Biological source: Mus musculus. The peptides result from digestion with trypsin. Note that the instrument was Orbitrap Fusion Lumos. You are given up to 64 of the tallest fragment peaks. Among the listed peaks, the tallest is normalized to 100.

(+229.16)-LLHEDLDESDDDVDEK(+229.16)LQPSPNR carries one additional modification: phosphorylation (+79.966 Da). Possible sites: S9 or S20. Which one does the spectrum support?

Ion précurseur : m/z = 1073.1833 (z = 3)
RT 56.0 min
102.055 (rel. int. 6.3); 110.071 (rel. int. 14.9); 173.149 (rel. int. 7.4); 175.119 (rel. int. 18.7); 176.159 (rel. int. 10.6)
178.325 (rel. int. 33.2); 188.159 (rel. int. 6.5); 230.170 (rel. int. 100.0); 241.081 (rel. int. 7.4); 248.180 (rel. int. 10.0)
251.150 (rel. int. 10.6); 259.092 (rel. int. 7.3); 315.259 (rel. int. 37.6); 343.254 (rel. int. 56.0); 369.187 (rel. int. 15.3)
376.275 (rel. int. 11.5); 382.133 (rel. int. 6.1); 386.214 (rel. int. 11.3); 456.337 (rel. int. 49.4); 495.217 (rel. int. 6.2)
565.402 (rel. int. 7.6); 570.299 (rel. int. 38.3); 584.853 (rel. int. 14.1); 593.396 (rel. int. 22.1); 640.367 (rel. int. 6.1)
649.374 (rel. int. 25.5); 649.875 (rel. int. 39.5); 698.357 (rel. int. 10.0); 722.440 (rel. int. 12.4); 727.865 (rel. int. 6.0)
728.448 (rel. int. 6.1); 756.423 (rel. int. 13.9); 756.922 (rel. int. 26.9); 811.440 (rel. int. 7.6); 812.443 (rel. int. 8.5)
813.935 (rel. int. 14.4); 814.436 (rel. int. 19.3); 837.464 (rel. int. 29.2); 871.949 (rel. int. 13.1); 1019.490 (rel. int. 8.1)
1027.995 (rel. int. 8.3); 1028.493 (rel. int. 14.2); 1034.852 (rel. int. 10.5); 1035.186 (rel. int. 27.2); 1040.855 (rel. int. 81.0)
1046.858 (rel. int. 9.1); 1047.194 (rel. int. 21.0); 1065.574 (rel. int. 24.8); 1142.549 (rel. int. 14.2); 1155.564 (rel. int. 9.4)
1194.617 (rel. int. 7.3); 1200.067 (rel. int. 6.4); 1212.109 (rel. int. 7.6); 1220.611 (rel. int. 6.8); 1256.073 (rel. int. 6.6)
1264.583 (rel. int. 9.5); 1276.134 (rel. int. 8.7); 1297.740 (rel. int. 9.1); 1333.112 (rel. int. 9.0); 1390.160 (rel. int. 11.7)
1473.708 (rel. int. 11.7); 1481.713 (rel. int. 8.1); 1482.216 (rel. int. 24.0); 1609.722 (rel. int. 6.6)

Fits S9, not S20: y5 at 570.299, y9++ at 649.374 and y12++ at 813.935. The modification is located at S9, i.e. (+229.16)-LLHEDLDES(+79.97)DDDVDEK(+229.16)LQPSPNR.

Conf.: 0.99
Marked peaks: {"immonium E": 102.06, "immonium H": 110.07, "y1": 175.12, "tag ion": 230.17, "int(LH)": 251.15, "a1": 315.26, "b1": 343.25, "y3-NH3": 369.19, "int(HED)": 382.13, "y3": 386.21, "b2": 456.34, "int(LHED)": 495.22, "a3": 565.40, "y5": 570.30, "y8++": 584.85, "b3": 593.40, "y9-H2O++": 640.37, "y9++": 649.37, "y9++ isotope": 649.88, "y6": 698.36, "b4": 722.44, "int(EK(+229.16)LQ)": 728.45, "y11++": 756.42, "y7": 811.44, "y12++": 813.94, "y12++ isotope": 814.44, "b5": 837.46, "y16-H3PO4++": 1028.00, "y16-H3PO4++ isotope": 1028.49, "b7": 1065.57, "b8": 1194.62, "y9": 1297.74}